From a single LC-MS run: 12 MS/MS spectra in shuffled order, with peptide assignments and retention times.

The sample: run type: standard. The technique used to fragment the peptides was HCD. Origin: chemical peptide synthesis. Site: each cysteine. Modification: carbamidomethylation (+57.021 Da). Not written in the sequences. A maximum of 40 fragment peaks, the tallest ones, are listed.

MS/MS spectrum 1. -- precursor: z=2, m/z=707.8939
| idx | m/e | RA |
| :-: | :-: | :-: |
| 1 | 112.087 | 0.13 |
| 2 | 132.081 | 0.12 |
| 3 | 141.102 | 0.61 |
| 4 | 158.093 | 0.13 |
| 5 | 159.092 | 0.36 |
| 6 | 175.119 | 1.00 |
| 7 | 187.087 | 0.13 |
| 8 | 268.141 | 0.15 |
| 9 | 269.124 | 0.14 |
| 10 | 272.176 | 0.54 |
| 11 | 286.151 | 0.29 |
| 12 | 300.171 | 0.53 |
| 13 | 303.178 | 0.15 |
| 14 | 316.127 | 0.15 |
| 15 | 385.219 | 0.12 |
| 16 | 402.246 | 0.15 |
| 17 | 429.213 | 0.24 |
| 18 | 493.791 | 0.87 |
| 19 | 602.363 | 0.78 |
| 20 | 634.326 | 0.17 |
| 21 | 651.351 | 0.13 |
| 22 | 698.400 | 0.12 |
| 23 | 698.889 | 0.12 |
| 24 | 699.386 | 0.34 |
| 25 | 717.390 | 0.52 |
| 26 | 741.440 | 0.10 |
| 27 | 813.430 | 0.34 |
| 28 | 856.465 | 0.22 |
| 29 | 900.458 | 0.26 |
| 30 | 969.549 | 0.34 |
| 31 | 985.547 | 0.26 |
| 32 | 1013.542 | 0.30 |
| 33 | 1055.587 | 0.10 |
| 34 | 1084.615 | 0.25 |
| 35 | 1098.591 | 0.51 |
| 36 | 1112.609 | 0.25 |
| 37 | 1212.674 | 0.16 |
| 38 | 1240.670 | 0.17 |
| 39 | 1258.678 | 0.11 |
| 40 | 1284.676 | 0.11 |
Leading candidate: LWELRDSIVQR
ID confidence: 99%
Identified fragments:
- R-NH3 immonium, 112.087
- y1-NH3, 158.093
- W immonium, 159.092
- y1, 175.119
- a2, 272.176
- y2-NH3, 286.151
- b2, 300.171
- y2, 303.178
- internal WE, 316.127
- y3-NH3, 385.219
- y3, 402.246
- b3, 429.213
- y8^2, 493.791
- y5, 602.363
- y10^2, 651.351
- b5, 698.400
- p-H2O^2, 698.889
- p-NH3^2, 699.386
- y6, 717.390
- b6, 813.430
- y7-NH3, 856.465
- b7, 900.458
- y8-NH3, 969.549
- a8, 985.547
- b8, 1013.542
- a9, 1084.615
- y9-NH3, 1098.591
- b9, 1112.609
- a10, 1212.674
- b10, 1240.670
- y10-NH3, 1284.676
Retention time: 38.1 min

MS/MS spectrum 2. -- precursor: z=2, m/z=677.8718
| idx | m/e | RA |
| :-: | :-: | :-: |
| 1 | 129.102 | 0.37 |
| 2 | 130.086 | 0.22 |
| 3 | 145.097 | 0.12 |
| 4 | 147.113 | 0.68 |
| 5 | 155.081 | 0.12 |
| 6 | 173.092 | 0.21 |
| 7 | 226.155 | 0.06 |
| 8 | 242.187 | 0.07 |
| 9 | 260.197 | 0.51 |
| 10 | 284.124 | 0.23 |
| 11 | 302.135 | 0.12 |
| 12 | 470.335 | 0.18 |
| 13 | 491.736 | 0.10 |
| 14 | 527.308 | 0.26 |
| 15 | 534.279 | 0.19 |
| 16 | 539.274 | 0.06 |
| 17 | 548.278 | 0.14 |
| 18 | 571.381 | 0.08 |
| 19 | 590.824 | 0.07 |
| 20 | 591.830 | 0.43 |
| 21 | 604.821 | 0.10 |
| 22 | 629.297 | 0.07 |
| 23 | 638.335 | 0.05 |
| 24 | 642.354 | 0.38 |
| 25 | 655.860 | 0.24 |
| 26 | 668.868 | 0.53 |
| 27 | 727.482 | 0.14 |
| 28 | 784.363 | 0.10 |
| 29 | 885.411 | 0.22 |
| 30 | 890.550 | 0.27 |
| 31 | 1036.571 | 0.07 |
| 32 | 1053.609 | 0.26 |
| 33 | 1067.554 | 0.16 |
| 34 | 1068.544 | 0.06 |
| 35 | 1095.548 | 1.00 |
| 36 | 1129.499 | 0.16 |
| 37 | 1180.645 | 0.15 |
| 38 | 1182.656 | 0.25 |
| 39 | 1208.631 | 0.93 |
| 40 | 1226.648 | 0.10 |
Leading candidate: ATEYYRTPLLK
ID confidence: 99%
Identified fragments:
- y1-H2O, 129.102
- y1-NH3, 130.086
- a2, 145.097
- y1, 147.113
- b2-H2O, 155.081
- b2, 173.092
- y2-H2O, 242.187
- y2, 260.197
- b3-H2O, 284.124
- b3, 302.135
- y4, 470.335
- b8^2, 491.736
- y8^2, 527.308
- b9-H2O^2, 539.274
- b9^2, 548.278
- y5, 571.381
- y9^2, 591.830
- b10^2, 604.821
- y10^2, 642.354
- p-H2O^2, 668.868
- y6, 727.482
- b6, 784.363
- b7, 885.411
- y7, 890.550
- y8, 1053.609
- a9, 1067.554
- b9, 1095.548
- a10, 1180.645
- y9, 1182.656
- b10, 1208.631
Retention time: 30.5 min

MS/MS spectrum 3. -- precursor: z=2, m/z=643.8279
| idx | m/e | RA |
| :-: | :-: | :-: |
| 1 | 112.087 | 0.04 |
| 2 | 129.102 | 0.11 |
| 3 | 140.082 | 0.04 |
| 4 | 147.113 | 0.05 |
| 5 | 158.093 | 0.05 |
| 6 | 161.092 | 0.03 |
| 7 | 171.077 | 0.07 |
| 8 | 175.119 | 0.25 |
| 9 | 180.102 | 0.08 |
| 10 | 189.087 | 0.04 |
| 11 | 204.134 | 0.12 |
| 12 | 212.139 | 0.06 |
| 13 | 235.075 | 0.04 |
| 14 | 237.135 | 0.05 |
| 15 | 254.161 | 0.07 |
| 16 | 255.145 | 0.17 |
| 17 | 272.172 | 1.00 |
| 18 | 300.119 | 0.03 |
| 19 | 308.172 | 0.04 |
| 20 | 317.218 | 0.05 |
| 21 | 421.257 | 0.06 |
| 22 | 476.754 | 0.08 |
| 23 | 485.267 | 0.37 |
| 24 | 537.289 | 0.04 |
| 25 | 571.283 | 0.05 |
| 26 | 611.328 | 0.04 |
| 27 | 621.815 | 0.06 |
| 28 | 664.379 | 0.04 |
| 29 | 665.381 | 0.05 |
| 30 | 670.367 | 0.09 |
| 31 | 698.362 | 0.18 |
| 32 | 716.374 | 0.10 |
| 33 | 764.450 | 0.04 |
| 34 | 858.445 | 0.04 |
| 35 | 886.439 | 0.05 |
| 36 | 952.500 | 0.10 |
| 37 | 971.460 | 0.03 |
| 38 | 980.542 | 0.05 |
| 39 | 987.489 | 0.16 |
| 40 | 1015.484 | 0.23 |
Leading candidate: TSEPRAPFEPR
ID confidence: 99%
Identified fragments:
- R-NH3 immonium, 112.087
- y1-NH3, 158.093
- a2, 161.092
- b2-H2O, 171.077
- y1, 175.119
- b2, 189.087
- y2-H2O, 254.161
- y2-NH3, 255.145
- y2, 272.172
- b3-H2O, 300.119
- y8-NH3^2, 476.754
- y8^2, 485.267
- b5, 571.283
- y6-H2O, 698.362
- y6, 716.374
- a8, 858.445
- b8, 886.439
- y8-NH3, 952.500
- a9, 987.489
- b9, 1015.484
Retention time: 24.4 min

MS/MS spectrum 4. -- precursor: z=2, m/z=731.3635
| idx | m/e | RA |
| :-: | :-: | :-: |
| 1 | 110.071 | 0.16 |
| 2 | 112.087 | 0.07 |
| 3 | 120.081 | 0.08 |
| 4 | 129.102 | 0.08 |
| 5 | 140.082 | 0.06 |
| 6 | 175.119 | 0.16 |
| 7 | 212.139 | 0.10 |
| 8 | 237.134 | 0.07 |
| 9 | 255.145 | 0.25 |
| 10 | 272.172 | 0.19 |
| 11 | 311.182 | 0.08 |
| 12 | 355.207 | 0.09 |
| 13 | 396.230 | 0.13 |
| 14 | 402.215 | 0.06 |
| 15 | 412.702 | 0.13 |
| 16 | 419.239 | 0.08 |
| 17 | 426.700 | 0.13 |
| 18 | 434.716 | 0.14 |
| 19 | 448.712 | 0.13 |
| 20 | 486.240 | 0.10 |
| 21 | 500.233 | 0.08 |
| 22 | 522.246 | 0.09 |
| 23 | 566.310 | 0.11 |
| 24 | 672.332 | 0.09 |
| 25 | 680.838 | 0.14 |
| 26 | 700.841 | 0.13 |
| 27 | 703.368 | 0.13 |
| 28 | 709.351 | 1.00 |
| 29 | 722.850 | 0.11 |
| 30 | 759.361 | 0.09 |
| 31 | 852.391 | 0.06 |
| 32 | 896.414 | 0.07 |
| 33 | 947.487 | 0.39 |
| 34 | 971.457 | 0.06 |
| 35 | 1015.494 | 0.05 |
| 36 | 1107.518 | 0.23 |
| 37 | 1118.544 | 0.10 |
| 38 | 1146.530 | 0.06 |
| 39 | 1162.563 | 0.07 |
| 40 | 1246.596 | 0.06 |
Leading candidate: TPRCPFHFFPR
ID confidence: 99%
Identified fragments:
- H immonium, 110.071
- R-NH3 immonium, 112.087
- F immonium, 120.081
- y1, 175.119
- y2-NH3, 255.145
- y2, 272.172
- b3, 355.207
- y3-NH3, 402.215
- y3, 419.239
- b7^2, 448.712
- b8^2, 522.246
- y4, 566.310
- y10-NH3^2, 672.332
- y10^2, 680.838
- y5, 703.368
- p-NH3^2, 722.850
- b6, 759.361
- b7, 896.414
- y7, 947.487
- y8, 1107.518
- y9-NH3, 1246.596
Retention time: 33.4 min

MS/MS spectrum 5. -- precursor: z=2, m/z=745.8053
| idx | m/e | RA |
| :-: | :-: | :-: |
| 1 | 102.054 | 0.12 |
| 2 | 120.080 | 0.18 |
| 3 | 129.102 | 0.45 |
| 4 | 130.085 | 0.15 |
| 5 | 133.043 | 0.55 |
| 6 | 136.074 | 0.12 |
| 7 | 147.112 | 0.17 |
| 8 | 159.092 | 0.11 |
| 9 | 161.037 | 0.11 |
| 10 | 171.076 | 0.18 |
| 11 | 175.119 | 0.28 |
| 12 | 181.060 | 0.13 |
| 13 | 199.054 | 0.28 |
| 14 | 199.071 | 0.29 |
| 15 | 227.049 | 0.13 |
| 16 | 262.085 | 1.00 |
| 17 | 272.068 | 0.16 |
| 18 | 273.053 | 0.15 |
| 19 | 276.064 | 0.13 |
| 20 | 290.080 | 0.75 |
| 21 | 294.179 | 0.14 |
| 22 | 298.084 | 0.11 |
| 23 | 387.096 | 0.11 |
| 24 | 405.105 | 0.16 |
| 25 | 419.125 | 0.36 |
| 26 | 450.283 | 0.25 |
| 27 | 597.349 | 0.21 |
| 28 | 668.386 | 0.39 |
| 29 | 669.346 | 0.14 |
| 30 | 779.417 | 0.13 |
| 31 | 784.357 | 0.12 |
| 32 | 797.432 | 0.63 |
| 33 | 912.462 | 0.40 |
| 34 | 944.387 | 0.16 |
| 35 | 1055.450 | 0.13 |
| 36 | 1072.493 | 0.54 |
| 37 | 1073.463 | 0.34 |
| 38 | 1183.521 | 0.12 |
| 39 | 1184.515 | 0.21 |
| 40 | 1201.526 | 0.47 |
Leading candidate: CEECDEAFRFK
ID confidence: 99%
Identified fragments:
- E immonium, 102.054
- F immonium, 120.080
- y1-H2O, 129.102
- y1-NH3, 130.085
- a1, 133.043
- y1, 147.112
- a2, 262.085
- b2-H2O, 272.068
- internal CD, 276.064
- b2, 290.080
- y2, 294.179
- internal ECD-H2O, 387.096
- internal ECD, 405.105
- b3, 419.125
- y3, 450.283
- y4, 597.349
- y5, 668.386
- y6-H2O, 779.417
- y6, 797.432
- y7, 912.462
- y8-NH3, 1055.450
- y8, 1072.493
- y9-H2O, 1183.521
- y9-NH3, 1184.515
- y9, 1201.526
Retention time: 28.3 min

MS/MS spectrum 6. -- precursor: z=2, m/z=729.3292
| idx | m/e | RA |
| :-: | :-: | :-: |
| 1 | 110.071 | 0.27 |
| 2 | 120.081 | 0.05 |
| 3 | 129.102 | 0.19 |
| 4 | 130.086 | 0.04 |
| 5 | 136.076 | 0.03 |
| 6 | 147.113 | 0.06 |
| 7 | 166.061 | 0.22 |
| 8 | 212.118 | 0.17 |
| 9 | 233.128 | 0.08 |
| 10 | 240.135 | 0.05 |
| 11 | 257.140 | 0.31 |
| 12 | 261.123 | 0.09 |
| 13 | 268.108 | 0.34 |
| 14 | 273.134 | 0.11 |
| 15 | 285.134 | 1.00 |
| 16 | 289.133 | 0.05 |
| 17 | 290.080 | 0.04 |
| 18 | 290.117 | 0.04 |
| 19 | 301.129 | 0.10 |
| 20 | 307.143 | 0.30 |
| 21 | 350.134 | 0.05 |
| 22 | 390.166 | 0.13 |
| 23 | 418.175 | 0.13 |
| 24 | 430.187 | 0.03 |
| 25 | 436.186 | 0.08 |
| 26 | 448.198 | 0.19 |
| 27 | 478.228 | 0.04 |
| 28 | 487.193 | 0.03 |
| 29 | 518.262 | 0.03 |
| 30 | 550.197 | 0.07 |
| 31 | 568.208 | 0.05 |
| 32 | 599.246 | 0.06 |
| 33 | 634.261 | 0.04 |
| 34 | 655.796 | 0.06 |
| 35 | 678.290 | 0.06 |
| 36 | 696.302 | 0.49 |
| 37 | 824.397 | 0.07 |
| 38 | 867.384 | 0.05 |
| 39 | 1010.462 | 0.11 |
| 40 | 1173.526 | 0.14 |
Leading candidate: FHYGEKPYECK
ID confidence: 99%
Identified fragments:
- H immonium, 110.071
- F immonium, 120.081
- y1-H2O, 129.102
- y1-NH3, 130.086
- Y immonium, 136.076
- y1, 147.113
- internal PY-CO, 233.128
- a2, 257.140
- internal PY, 261.123
- internal HY-CO, 273.134
- b2, 285.134
- y2-H2O, 289.133
- internal EC, 290.080
- y2-NH3, 290.117
- internal HY, 301.129
- y2, 307.143
- internal YGE, 350.134
- internal PYE, 390.166
- y3-H2O, 418.175
- b3-H2O, 430.187
- y3, 436.186
- b3, 448.198
- internal YGEK, 478.228
- internal HYGE, 487.193
- internal EKPY, 518.262
- internal PYEC, 550.197
- y4, 599.246
- b5, 634.261
- y10^2, 655.796
- y5-H2O, 678.290
- y5, 696.302
- y6, 824.397
- y8, 1010.462
- y9, 1173.526
Retention time: 18.5 min

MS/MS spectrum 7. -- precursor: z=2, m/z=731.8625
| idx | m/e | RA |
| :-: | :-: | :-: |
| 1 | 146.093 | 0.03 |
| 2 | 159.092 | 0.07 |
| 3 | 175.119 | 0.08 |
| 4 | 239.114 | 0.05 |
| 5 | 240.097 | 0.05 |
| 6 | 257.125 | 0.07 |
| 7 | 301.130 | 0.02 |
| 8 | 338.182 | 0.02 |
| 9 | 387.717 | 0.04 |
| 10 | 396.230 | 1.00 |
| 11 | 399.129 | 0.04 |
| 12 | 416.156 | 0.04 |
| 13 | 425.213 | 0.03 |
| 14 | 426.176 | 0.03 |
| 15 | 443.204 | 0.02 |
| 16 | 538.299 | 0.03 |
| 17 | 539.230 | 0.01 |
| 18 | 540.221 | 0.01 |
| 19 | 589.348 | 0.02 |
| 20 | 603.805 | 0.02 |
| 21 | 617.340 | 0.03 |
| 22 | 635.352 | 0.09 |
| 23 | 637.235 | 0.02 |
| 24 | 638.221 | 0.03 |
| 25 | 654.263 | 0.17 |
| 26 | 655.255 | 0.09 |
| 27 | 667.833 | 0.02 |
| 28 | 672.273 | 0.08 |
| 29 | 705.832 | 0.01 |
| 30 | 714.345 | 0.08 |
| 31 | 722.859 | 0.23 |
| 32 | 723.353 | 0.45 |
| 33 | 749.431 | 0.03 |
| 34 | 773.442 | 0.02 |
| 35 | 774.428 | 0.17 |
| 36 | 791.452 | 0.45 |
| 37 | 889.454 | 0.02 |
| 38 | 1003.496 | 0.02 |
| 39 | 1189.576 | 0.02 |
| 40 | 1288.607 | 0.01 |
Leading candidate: QQWNDPRLSYR
ID confidence: 99%
Identified fragments:
- W immonium, 159.092
- y1, 175.119
- b2-H2O, 239.114
- b2-NH3, 240.097
- b2, 257.125
- internal WN, 301.130
- y2, 338.182
- y6-NH3^2, 387.717
- y6^2, 396.230
- internal WND, 416.156
- y3, 425.213
- b3-NH3, 426.176
- b3, 443.204
- y4, 538.299
- b4-NH3, 540.221
- y9^2, 603.805
- internal PRLSY, 617.340
- b5-H2O, 654.263
- y10^2, 667.833
- b5, 672.273
- p-H2O^2, 722.859
- p-NH3^2, 723.353
- y6-H2O, 773.442
- y6-NH3, 774.428
- y6, 791.452
- y7-NH3, 889.454
- y8-NH3, 1003.496
- y9-NH3, 1189.576
- b10, 1288.607
Retention time: 28.1 min

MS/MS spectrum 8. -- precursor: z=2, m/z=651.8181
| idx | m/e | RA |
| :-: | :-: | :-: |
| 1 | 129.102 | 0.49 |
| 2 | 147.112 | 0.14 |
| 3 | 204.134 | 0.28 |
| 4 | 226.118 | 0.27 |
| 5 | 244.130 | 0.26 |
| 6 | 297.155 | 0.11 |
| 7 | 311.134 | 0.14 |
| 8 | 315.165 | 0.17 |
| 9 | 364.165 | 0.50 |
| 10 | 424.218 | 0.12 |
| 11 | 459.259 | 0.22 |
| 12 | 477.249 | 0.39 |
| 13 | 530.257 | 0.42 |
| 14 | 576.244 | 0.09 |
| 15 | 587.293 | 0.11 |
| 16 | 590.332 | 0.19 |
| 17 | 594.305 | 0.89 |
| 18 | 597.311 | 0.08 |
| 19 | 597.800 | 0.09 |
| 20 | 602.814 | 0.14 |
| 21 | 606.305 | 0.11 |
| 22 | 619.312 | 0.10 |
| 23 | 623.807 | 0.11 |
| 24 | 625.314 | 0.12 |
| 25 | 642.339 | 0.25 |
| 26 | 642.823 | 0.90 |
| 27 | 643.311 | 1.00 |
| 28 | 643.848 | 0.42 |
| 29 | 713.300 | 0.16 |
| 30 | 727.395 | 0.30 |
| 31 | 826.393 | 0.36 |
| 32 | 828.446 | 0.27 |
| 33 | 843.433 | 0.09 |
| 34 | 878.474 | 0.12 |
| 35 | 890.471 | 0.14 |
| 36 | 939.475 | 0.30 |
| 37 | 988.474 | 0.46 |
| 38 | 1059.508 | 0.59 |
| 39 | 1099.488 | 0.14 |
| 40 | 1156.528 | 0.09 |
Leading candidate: DKACTHILCGK
ID confidence: 99%
Identified fragments:
- y1-H2O, 129.102
- y1, 147.112
- y2, 204.134
- b2-H2O, 226.118
- b2, 244.130
- b3-H2O, 297.155
- b3, 315.165
- y3, 364.165
- y4, 477.249
- y9^2, 530.257
- b5, 576.244
- y5, 590.332
- y10^2, 594.305
- p-H2O^2, 642.823
- p-NH3^2, 643.311
- b6, 713.300
- y6, 727.395
- b7, 826.393
- y7, 828.446
- b8, 939.475
- y8, 988.474
- y9, 1059.508
- b9, 1099.488
- b10, 1156.528
Retention time: 17.3 min

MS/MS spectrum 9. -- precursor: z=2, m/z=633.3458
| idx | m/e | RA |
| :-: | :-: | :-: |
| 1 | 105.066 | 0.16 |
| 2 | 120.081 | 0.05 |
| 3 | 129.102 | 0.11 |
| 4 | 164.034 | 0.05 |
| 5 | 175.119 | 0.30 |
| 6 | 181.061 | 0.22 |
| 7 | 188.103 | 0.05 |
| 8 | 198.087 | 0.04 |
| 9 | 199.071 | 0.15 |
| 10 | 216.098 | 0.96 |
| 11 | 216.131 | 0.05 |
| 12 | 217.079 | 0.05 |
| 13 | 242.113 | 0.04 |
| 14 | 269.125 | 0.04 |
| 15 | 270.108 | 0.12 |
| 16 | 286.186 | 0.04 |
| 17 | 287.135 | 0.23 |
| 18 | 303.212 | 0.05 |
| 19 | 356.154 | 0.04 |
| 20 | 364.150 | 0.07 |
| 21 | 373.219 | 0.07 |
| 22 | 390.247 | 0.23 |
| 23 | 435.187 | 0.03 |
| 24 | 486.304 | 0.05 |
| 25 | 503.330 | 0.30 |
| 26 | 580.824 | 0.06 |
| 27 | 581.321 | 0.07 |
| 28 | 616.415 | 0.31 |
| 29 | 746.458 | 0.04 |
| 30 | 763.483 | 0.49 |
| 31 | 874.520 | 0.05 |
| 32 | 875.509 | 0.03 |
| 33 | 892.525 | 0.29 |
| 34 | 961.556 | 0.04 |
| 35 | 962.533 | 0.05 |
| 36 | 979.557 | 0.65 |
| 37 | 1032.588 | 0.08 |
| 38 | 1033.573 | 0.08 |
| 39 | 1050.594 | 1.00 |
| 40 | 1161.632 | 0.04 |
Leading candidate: SQASEFLLSKR
ID confidence: 99%
Identified fragments:
- F immonium, 120.081
- y1, 175.119
- a2, 188.103
- b2-H2O, 198.087
- b2-NH3, 199.071
- b2, 216.098
- b3-H2O, 269.125
- b3-NH3, 270.108
- y2-NH3, 286.186
- b3, 287.135
- y2, 303.212
- b4-H2O, 356.154
- internal SEF, 364.150
- y3-NH3, 373.219
- y3, 390.247
- internal ASEF, 435.187
- y4-NH3, 486.304
- y4, 503.330
- y10-H2O^2, 580.824
- y10-NH3^2, 581.321
- y5, 616.415
- y6-NH3, 746.458
- y6, 763.483
- y7-H2O, 874.520
- y7, 892.525
- y8-H2O, 961.556
- y8-NH3, 962.533
- y8, 979.557
- y9-H2O, 1032.588
- y9-NH3, 1033.573
- y9, 1050.594
- y10-NH3, 1161.632
Retention time: 30.0 min

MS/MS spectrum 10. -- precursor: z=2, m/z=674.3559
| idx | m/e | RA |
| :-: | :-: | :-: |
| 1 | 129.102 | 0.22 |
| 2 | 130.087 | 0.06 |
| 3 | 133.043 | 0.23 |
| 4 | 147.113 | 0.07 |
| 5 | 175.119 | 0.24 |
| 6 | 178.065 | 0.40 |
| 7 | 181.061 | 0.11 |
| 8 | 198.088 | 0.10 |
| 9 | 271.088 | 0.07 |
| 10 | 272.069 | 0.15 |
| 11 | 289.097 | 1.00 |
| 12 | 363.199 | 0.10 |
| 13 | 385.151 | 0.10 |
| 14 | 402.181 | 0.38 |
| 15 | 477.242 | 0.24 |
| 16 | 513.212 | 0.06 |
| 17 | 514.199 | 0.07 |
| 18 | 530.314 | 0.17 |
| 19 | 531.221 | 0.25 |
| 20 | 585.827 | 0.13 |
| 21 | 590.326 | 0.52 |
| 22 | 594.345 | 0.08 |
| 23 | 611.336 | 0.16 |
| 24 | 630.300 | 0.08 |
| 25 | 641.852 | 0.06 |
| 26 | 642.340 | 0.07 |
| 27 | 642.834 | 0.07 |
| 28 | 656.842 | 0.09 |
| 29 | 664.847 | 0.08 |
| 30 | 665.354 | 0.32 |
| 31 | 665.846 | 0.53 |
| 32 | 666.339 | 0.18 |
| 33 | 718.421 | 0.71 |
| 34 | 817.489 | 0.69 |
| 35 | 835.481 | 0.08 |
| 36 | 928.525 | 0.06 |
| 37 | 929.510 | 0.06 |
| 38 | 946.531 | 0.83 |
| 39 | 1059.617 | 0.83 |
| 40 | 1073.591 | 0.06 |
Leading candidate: CQLEVKLNTSR
ID confidence: 99%
Identified fragments:
- a1, 133.043
- y1, 175.119
- b2-H2O, 271.088
- b2-NH3, 272.069
- b2, 289.097
- y3, 363.199
- b3-NH3, 385.151
- b3, 402.181
- y4, 477.242
- b4-H2O, 513.212
- b4-NH3, 514.199
- y9^2, 530.314
- b4, 531.221
- y10-NH3^2, 585.827
- y5, 590.326
- y10^2, 594.345
- p-H2O^2, 665.354
- p-NH3^2, 665.846
- y6, 718.421
- y7, 817.489
- y8-H2O, 928.525
- y8-NH3, 929.510
- y8, 946.531
- y9, 1059.617
Retention time: 26.6 min

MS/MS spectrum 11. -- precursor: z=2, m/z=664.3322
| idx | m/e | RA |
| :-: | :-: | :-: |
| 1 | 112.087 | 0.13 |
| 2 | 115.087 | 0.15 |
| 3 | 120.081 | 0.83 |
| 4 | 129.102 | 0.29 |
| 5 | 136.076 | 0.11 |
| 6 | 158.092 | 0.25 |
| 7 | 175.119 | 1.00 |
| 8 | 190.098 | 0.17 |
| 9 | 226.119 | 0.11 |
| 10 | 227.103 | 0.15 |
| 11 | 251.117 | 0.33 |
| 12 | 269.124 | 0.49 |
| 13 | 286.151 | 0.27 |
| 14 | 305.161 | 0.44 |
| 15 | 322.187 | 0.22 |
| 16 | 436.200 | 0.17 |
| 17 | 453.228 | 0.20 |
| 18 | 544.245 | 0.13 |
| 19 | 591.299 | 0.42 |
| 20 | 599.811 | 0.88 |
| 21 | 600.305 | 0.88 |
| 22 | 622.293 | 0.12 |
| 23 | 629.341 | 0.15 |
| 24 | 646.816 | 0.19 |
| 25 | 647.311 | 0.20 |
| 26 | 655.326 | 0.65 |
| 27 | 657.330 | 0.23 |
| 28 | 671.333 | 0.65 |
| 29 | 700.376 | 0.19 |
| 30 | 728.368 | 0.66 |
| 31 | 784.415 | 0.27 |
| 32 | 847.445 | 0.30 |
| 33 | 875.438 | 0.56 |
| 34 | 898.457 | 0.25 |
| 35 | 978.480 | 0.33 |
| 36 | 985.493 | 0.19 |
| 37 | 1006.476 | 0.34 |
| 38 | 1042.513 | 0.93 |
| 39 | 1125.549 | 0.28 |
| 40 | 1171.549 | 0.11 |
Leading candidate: ERGSNLAFMFR
ID confidence: 99%
Identified fragments:
- R-NH3 immonium, 112.087
- F immonium, 120.081
- y1-NH3, 158.092
- y1, 175.119
- b2-NH3, 269.124
- b2, 286.151
- y2-NH3, 305.161
- y2, 322.187
- y3-NH3, 436.200
- y3, 453.228
- b5, 544.245
- y10-NH3^2, 591.299
- y10^2, 599.811
- a6, 629.341
- p-H2O^2, 655.326
- b6, 657.330
- y5, 671.333
- a7, 700.376
- b7, 728.368
- y6, 784.415
- a8, 847.445
- b8, 875.438
- y7, 898.457
- a9, 978.480
- y8, 985.493
- b9, 1006.476
- y9, 1042.513
Retention time: 39.3 min

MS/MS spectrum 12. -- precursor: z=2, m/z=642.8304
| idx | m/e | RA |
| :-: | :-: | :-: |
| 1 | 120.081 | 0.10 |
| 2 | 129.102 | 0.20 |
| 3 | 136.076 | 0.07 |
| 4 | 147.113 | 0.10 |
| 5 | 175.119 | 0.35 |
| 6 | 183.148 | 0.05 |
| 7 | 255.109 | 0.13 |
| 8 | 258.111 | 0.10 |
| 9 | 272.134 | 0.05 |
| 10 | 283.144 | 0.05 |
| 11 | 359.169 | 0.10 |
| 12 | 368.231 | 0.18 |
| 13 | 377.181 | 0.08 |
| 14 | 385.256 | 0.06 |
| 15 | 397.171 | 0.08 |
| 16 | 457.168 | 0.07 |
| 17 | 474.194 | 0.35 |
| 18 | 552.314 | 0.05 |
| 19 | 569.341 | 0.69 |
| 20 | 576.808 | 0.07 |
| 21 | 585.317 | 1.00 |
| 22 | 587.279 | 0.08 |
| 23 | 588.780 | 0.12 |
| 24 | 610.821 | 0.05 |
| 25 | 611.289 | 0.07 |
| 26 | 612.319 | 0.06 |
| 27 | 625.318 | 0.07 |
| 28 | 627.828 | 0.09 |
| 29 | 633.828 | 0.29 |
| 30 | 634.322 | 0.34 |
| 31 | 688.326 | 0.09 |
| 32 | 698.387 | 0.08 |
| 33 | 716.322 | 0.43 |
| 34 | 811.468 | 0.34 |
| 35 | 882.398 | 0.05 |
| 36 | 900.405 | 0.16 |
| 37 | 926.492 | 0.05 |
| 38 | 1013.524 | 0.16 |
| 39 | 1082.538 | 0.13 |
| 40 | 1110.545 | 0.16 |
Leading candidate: DRSDLEPSPLR
ID confidence: 99%
Identified fragments:
- y1, 175.119
- b2-NH3, 255.109
- b2, 272.134
- b3, 359.169
- y3-NH3, 368.231
- y3, 385.256
- b4-NH3, 457.168
- b4, 474.194
- y5-NH3, 552.314
- y5, 569.341
- y10-NH3^2, 576.808
- y10^2, 585.317
- b5, 587.279
- p-H2O^2, 633.828
- p-NH3^2, 634.322
- a6, 688.326
- y6, 698.387
- b6, 716.322
- y7, 811.468
- b8-H2O, 882.398
- b8, 900.405
- y8, 926.492
- y9, 1013.524
- b10, 1110.545
Retention time: 28.0 min